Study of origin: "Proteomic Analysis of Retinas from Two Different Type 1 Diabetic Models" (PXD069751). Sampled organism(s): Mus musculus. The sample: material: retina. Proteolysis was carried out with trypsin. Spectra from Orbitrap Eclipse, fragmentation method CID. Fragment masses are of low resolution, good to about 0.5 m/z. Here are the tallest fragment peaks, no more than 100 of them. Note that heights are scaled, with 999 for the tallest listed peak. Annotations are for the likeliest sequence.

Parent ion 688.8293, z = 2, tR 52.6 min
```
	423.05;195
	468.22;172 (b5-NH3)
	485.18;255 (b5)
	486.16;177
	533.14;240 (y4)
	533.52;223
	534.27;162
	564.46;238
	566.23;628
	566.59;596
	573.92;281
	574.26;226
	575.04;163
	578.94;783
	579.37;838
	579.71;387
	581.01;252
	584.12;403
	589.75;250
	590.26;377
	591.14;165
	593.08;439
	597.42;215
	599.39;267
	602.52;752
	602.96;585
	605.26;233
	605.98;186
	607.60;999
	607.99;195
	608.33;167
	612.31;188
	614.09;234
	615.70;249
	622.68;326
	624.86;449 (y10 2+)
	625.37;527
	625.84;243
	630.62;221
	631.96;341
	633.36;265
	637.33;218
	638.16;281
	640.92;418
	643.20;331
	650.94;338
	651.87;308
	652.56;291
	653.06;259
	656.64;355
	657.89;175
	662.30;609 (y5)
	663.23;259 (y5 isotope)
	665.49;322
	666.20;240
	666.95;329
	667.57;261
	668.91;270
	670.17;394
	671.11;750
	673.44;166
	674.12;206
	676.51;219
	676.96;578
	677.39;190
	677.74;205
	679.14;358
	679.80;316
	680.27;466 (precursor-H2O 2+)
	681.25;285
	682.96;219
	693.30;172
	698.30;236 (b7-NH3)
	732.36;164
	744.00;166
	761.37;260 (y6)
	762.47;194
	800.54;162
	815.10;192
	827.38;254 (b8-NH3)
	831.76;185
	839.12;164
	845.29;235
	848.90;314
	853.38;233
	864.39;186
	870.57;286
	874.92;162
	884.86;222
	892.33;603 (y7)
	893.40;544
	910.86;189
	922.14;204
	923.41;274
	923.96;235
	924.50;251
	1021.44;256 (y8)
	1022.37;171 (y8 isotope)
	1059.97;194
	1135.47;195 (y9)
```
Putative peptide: AGLNEMVEYITH, highly likely, 85%
Monoisotopic mass: 1375.6442 Da | Precursor error: -0.1 ppm | Intensity explained: 14% | Bonds covered: 7 of 11 | From protein: Serine/threonine-protein phosphatase 2A 56 kDa regulatory subunit (Ppp2r5d, Q7TNL5) | Residues: 140-151 | Neutral mass: 1375.644 Da